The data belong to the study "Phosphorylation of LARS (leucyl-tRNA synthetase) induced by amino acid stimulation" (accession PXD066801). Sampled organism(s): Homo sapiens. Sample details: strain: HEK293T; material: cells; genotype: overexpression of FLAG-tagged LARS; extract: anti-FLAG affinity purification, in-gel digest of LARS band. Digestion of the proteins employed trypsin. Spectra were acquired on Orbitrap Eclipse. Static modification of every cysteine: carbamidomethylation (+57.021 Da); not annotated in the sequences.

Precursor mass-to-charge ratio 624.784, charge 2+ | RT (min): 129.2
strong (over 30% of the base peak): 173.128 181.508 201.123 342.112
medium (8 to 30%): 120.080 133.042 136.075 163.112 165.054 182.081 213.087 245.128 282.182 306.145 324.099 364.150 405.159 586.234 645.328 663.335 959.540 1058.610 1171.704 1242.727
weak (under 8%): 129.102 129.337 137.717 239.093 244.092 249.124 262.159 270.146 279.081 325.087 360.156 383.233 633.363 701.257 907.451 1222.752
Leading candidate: ISVTFDPFCY
Probability: 99%
Backbone bonds with an ion: 5 of 9 | Source protein: Ubiquitin carboxyl-terminal hydrolase 15 (USP15, Q9Y4E8) | Location: 454-463 | Observed mass: 1247.553 Da | Termini: one end was not made by the enzyme | Order not shown by the fragments: I1-S2, V3-F5, P7-F8
Interpreted peaks: 173.13 is a2, 342.11 is y2, 201.12 is b2, 120.08 is imm F, 182.08 is y1, 586.23 is y4, 133.04 is imm C(cam), 136.08 is imm Y, 663.34 is b6, 405.16 is PFC internal, 364.15 is TFD internal, 324.10 is y2-H2O, 245.13 is PF internal, 282.18 is b3-H2O, 213.09 is DP internal, 645.33 is b6-H2O, 249.12 is TF internal, 907.45 is b8, 383.23 is b4-H2O, 360.16 is FDP internal, 701.26 is y5